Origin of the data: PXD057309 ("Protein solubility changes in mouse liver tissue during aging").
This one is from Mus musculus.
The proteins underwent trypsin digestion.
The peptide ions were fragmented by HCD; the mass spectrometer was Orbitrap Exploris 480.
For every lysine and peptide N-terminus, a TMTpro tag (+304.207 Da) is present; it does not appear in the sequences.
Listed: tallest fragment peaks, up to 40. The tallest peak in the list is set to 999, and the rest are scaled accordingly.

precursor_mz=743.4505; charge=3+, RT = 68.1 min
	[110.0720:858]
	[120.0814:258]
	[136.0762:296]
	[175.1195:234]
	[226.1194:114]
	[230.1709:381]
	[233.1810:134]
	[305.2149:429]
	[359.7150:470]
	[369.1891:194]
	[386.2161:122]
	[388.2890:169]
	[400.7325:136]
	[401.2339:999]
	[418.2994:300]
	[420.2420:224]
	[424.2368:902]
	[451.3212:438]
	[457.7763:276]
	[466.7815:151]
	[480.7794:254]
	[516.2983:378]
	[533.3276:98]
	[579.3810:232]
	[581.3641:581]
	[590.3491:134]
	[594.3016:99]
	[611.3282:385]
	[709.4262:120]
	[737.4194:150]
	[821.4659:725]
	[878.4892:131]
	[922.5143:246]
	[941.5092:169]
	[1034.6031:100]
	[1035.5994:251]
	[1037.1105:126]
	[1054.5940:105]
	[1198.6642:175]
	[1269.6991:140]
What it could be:
1) DLGFFGIYKGAK (prob. 0.99)
Theoretical neutral mass: 2227.3187 Da
Mass error: +4.9 ppm
Share of listed intensity explained: 23%
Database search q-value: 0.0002
Protein: Electrogenic aspartate/glutamate antiporter SLC25A13, mitochondrial (Slc25a13, Q9QXX4)
Protein positions: 477-488
Species: Mus musculus
Identified fragments:
451.3212 → y1
579.3810 → y3
420.2420 → b1
533.3276 → b2
590.3491 → b3
737.4194 → b4
941.5092 → b6
1054.5940 → b7
709.4262 → a4
120.0814 → F immonium
136.0762 → Y immonium
305.2149 → tag ion